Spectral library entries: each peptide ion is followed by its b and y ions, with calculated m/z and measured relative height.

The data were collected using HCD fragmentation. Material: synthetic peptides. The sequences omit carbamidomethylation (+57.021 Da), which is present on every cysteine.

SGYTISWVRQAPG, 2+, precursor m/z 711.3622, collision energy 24
173.0921 [1000] <y2>
900.4686 [730] <y8>
1249.6324 [710] <b11>
625.3198 [260] <b11^2>
528.2889 [230] <y5>
627.3573 [220] <y6>
409.1718 [210] <b4>
813.4366 [210] <y7>
589.8013 [160] <b10^2>
1013.5527 [160] <y9>
308.1241 [120] <b3>
1114.6003 [120] <y10>
522.2559 [100] <b5>
244.1292 [80] <y3>
1178.5953 [70] <b10>
609.2878 [50] <b6>
1050.5367 [50] <b9>
673.8462 [30] <b12^2>
894.4356 [30] <b8>
525.7720 [20] <b9^2>
795.3672 [20] <b7>
372.1878 [10] <y4>
557.8038 [10] <y10^2>

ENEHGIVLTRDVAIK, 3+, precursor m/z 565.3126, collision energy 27
717.8704 [1000] <b13^2>
592.8717 [779] <y11^2>
661.4012 [765] <y12^2>
147.1128 [647] <y1>
774.4125 [500] <b14^2>
725.9225 [412] <y13^2>
682.3519 [206] <b12^2>
632.8177 [177] <b11^2>
244.0928 [162] <b2>
260.1969 [147] <y2>
430.3024 [147] <y4>
373.1354 [88] <b3>
507.8189 [88] <y9^2>
510.1943 [74] <b4>
782.9439 [74] <y14^2>
680.2998 [59] <b6>
331.2340 [44] <y3>
564.3610 [44] <y10^2>
915.5622 [44] <y8>
575.3042 [29] <b10^2>
779.3682 [29] <b7>

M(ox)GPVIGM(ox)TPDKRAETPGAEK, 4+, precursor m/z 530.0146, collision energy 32
514.2694 [1000] <b5>
649.8386 [500] <y12^2>
543.7988 [480] <y10^2>
802.3941 [460] <y8>
572.9577 [430] <y16^3>
858.9329 [380] <y16^2>
535.2630 [350] <y15^3>
638.3314 [290] <y18^3>
205.0641 [210] <b2>
700.3624 [200] <y13^2>
657.3386 [160] <y19^3>
147.1128 [140] <y1>
605.9805 [140] <y17^3>
433.5615 [80] <y12^3>
501.2667 [80] <y5>
908.4671 [80] <y17^2>
773.8801 [70] <y14^2>
401.1853 [50] <b4>
467.2440 [50] <y13^3>
571.2908 [50] <b6>
601.3122 [50] <y11^2>
362.8683 [40] <y10^3>
602.3144 [40] <y6>
276.1554 [30] <y2>
302.1169 [20] <b3>
404.2140 [20] <y4>
479.7513 [20] <y9^2>
516.2559 [20] <y14^3>
731.3570 [20] <y7>
1086.5902 [20] <y10>

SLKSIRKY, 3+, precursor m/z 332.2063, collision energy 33
666.3933 [1000] <y5>
579.3613 [150] <y4>
397.7478 [140] <y6^2>
466.2773 [100] <y3>
333.7003 [80] <y5^2>
794.4883 [70] <y6>
310.1761 [60] <y2>
182.0812 [50] <y1>
201.1234 [50] <b2>
454.2898 [20] <y7^2>
343.2214 [10] <b6^2>

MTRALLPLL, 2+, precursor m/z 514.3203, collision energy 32
686.4018 [1000] <b6>
392.2309 [240] <b7^2>
896.5386 [220] <b8>
342.2387 [180] <y3>
573.3177 [160] <b5>
132.1019 [100] <y1>
245.1860 [50] <y2>
783.4545 [30] <b7>
343.7045 [20] <b6^2>
460.2337 [20] <b4>
287.1625 [10] <b5^2>
389.1966 [10] <b3>

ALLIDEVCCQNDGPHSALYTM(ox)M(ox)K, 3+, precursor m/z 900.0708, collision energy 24
1144.4580 [1000] <y19^2>
298.2125 [970] <b3>
972.8890 [930] <y16^2>
185.1284 [490] <b2>
1201.0000 [450] <y20^2>
1022.4232 [430] <y17^2>
1086.9445 [330] <y18^2>
892.8737 [250] <y15^2>
1257.5420 [180] <y21^2>
411.2966 [160] <b4>
634.2941 [160] <y11^2>
655.3661 [130] <b6>
754.4345 [120] <b7>
1267.5809 [100] <y11>
748.8290 [90] <y13^2>
526.3235 [70] <b5>
542.2313 [70] <y4>
812.8583 [70] <y14^2>
705.2946 [60] <y5>
691.8076 [50] <y12^2>
818.3787 [50] <y6>
914.4652 [50] <b8>
976.4478 [50] <y8>
294.1482 [30] <y2>
861.8823 [30] <b15^2>
1431.6243 [30] <b12>
441.1836 [20] <y3>
605.7834 [20] <y10^2>
889.4158 [20] <y7>
1210.5594 [20] <y10>
557.2570 [10] <y9^2>
1496.6509 [10] <y13>

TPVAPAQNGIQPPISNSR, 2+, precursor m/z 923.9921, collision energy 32
770.4155 [1000] <y7>
1478.7710 [720] <y14>
369.2133 [320] <b4>
898.4741 [280] <y8>
298.1761 [240] <b3>
739.8892 [220] <y14^2>
1182.6226 [200] <y11>
1068.5796 [180] <y10>
775.4077 [130] <y15^2>
1549.8081 [110] <y15>
463.2259 [100] <y4>
199.1077 [90] <b2>
1077.5687 [90] <b11>
1310.6812 [80] <y12>
673.3628 [70] <y6>
1011.5582 [60] <y9>
1381.7183 [60] <y13>
175.1190 [50] <y1>
262.1510 [40] <y2>
537.3031 [40] <b6>
949.5101 [40] <b10>
376.1939 [30] <y3>
665.3617 [30] <b7>
873.4683 [30] <y17^2>
1648.8766 [30] <y16>
466.2660 [20] <b5>
779.4046 [10] <b8>
836.4261 [10] <b9>

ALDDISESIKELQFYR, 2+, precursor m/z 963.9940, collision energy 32
1399.7216 [1000] <y11>
415.1823 [891] <b4>
983.5309 [717] <y7>
1183.6470 [565] <y9>
855.4359 [478] <y6>
175.1190 [370] <y1>
300.1554 [370] <b3>
1312.6896 [348] <y10>
185.1284 [326] <b2>
756.9065 [304] <y12^2>
871.9334 [304] <y14^2>
700.3644 [283] <y11^2>
726.3933 [283] <y5>
814.4199 [261] <y13^2>
613.3093 [217] <y4>
1096.6150 [217] <y8>
485.2507 [196] <y3>
528.2664 [174] <b5>
1201.5947 [152] <b11>
1742.8595 [152] <y14>
928.4755 [109] <y15^2>
1512.8057 [109] <y12>
615.2985 [87] <b6>
656.8484 [87] <y10^2>
831.3730 [87] <b8>
338.1823 [65] <y2>
744.3410 [65] <b7>